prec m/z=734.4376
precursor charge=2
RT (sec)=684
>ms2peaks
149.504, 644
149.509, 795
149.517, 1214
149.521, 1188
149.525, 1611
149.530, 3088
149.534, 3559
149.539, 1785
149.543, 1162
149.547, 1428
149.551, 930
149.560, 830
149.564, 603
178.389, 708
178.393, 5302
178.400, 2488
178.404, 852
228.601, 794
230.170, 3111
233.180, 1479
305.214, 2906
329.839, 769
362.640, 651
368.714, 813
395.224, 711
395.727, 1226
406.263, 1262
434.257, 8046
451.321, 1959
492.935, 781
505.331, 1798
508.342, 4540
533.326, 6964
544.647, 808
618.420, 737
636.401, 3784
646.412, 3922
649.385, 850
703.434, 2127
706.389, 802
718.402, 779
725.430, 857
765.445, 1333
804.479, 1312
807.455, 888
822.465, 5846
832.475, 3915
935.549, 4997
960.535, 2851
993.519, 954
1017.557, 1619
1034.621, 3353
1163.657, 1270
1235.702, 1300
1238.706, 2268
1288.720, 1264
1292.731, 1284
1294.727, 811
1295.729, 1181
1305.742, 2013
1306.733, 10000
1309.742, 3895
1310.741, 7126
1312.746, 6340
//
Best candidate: [TMTpro]-EVLGEQGK[TMTpro] - 0.99
Modifications: a TMTpro tag on the N-terminus and a TMTpro tag on K8
Formula: C52[13C]14H112N12[15N]4O20
Precursor error: +1.1 ppm
Explained intensity: 44%
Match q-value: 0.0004
Organism: Saccharomyces cerevisiae
Order not shown by the fragments: none
Matched peaks:
y1	451.321
y2	508.342
y3	636.401
y4	765.445
y5	822.465
y6	935.549
y7	1034.621
b1	434.257
b2	533.326
b3	646.412
b4	703.434
b5	832.475
b6	960.535
b7	1017.557
a1	406.263
a2	505.331
a3	618.420
a5	804.479
precursor-H2O^2	725.430
cleaved tag	305.214

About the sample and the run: The sample under study is from Saccharomyces cerevisiae. The protein sample was treated with trypsin for digestion. Fragmentation = HCD.